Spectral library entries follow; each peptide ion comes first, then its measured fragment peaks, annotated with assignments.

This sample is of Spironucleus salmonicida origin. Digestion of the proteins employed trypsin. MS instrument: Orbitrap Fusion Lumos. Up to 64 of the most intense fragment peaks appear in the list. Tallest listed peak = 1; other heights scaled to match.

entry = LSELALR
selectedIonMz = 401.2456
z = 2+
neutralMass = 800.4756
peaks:
698.383 : 0.07; 688.396 : 1.00 = y6+; 687.443 : 0.12; 670.386 : 0.09 = y6-H2O+
646.359 : 0.02; 601.365 : 0.65 = y5+; 589.343 : 0.08; 588.370 : 0.33
586.365 : 0.07; 583.354 : 0.06 = y5-H2O+; 575.338 : 0.03; 515.328 : 0.02
497.044 : 0.03; 475.287 : 0.03; 472.323 : 0.43 = y4+; 459.267 : 0.05
384.201 : 0.14; 384.164 : 0.03; 382.185 : 0.03; 359.239 : 0.19 = y3+
347.227 : 0.08; 342.212 : 0.02 = y3-NH3+; 330.165 : 0.07 = b3+; 329.181 : 0.02
312.155 : 0.03 = b3-H2O+; 311.170 : 0.02; 295.116 : 0.02; 288.202 : 0.06 = y2+
271.176 : 0.07 = y2-NH3+; 267.131 : 0.02; 253.141 : 0.02; 242.149 : 0.02
217.081 : 0.03 = int SE; 215.139 : 0.03; 213.159 : 0.03; 201.123 : 0.11 = b2+
197.128 : 0.02; 187.144 : 0.03; 185.164 : 0.11; 183.113 : 0.05 = b2-H2O+
175.119 : 0.13 = y1+; 173.128 : 0.13 = a2+; 157.083 : 0.02; 133.086 : 0.02
129.102 : 0.03; 122.081 : 0.12
$$$$
Probability: 0.99